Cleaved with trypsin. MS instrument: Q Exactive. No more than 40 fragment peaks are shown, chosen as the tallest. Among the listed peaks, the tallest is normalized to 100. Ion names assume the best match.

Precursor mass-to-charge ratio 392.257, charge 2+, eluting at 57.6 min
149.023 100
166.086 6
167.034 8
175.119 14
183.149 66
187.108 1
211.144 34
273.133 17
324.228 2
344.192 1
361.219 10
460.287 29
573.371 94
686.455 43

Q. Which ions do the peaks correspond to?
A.
175.119 y1 +R
361.219 y3 +SV
460.287 y4 +V
573.371 y5 +L
686.455 y6 +L
211.144 b2 +PL
324.228 b3 +L
344.192 y3-NH3
183.149 a2
187.108 int(VS)

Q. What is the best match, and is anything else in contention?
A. PLLVSVR - 0.99